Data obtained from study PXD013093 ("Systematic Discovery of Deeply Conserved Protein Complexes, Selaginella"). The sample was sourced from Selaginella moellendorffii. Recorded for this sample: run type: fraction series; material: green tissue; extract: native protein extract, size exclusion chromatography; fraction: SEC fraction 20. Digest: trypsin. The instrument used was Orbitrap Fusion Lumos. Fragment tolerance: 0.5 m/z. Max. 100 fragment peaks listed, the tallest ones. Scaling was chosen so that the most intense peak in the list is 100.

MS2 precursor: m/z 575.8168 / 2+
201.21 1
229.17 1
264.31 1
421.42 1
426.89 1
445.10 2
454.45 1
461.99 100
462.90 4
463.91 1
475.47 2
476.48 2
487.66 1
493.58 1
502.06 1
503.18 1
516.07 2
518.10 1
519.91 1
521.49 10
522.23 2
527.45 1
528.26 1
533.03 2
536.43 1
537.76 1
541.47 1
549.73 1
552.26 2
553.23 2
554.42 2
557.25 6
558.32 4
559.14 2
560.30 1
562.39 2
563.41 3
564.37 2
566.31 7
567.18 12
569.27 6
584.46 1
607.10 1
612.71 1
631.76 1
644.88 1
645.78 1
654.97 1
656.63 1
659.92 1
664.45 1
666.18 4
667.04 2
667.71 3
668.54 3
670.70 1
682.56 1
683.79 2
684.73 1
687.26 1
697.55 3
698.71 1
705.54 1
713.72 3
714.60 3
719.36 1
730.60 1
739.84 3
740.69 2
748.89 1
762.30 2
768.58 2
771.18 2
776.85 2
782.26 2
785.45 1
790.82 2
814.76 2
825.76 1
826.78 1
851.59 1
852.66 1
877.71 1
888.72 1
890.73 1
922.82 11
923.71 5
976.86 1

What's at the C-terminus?
R = arginine.

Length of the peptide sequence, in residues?
10 residues in total.

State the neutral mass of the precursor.
1149.619 Da, the result of (m/z minus 1.00728) times 2.

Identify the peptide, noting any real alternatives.
  DIPGALYFVR (0.99)

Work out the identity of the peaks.
461.99 y(8)^2, 566.31 y(4)-H2O, 567.18 precursor-H2O^2, 697.55 y(5), 698.71 y(5) M+1, 922.82 y(8), 923.71 y(8) M+1

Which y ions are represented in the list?
y5 and y8.

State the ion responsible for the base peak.
What appears at m/z 461.99 is y(8)^2, namely the last 8 residues (PGALYFVR), charge 2+.